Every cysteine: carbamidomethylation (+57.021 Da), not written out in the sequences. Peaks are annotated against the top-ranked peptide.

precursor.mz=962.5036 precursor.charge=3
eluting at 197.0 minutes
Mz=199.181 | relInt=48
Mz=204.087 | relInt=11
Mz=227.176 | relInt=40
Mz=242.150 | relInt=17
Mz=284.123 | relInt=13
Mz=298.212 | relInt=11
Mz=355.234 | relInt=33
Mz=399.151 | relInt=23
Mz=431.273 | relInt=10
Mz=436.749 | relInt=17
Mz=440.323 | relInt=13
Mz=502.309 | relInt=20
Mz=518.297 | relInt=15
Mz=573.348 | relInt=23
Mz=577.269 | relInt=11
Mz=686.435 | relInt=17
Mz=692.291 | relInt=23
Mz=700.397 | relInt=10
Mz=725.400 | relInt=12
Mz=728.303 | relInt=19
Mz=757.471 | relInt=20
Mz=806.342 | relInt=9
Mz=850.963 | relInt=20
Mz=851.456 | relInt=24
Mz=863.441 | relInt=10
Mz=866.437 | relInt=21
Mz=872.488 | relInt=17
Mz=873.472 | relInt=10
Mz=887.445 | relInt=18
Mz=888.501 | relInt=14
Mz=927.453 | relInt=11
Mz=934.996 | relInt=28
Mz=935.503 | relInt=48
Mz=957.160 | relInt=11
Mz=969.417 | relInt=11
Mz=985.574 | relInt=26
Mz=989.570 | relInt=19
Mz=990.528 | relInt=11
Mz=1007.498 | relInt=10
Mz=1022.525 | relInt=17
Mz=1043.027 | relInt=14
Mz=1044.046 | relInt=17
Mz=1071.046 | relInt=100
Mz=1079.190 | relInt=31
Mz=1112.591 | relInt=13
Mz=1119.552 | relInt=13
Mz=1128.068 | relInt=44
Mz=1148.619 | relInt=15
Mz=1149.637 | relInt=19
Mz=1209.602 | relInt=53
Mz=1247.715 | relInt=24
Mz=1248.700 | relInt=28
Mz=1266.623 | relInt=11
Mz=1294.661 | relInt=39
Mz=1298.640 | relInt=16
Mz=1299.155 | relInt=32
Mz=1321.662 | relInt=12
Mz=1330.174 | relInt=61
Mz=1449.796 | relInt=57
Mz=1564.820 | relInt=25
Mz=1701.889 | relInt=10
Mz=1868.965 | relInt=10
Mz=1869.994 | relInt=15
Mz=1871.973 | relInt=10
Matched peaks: 431.273 y4, 502.309 y5, 573.348 y6, 686.435 y7, 757.471 y8, 888.501 y9, 989.570 y10, 1449.796 y14, 725.400 y14++, 1564.820 y15, 1871.973 y18, 1022.525 y20++, 1071.046 y21++, 1128.068 y22++, 1209.602 y23++, 1294.661 y25++, 863.441 y25+++, 1330.174 y26++, 227.176 b2, 298.212 b3, 355.234 b4, 1119.552 y22-NH3++, 1321.662 y26-NH3++, 199.181 a2, 242.150 internal LAG
Peptide: ILAGLYNPGDGHIDPYSLTMALAAGARK, 98%
Elemental formula: C129H205N35O38S; Precursor error: -0.5 ppm; Intensity explained: 52%; Cleavages seen: 17 of 27; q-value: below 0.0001; Source protein: Dimethylglycine dehydrogenase, mitochondrial (Dmgdh, Q9DBT9); Protein positions: 174-201; Organism: Mus musculus

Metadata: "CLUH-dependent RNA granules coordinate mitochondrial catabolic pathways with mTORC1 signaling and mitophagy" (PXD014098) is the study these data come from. The biological source of the sample is Mus musculus. The sample: material: primary hepatocytes; genotype: liver-specific Cluh knockout. The protease used was trypsin. Instrument: Q Exactive, HCD.